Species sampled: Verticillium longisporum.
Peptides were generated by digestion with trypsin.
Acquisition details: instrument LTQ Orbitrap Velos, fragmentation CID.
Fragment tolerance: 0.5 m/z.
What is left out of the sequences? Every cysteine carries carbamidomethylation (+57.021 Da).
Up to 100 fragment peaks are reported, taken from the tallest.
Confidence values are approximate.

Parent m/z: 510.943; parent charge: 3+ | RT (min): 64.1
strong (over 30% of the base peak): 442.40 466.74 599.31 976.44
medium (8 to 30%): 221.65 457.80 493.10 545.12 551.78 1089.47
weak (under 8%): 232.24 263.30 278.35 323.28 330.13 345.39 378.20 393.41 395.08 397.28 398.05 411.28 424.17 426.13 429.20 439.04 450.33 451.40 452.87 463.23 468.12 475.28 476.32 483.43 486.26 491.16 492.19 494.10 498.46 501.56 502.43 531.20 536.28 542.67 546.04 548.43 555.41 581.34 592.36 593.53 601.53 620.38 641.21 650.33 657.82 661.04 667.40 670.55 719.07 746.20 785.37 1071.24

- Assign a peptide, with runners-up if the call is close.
  TDLVGLFDDLPIGR (prob. 0.99)

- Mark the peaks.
  221.65 = y4 2+; 232.24 = y2; 278.35 = y5 2+; 330.13 = b3; 345.39 = y3; 393.41 = y7 2+; 429.20 = b4; 442.40 = y4; 457.80 = y8-H2O 2+; 466.74 = y8 2+; 545.12 = b10 2+; 551.78 = y10 2+; 555.41 = y5; 581.34 = b6-H2O; 599.31 = b6; 601.53 = y11 2+; 650.33 = b12 2+; 657.82 = y12 2+; 976.44 = b9; 1089.47 = b10

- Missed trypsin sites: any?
  No site was missed.

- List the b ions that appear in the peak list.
  b3, b4, b6, b9, b10 and b12.

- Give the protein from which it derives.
  Uncharacterized protein (HYQ45_000252, A0A8I3A2R2), residues 216 to 229; it is shared, with other genes numbering 4.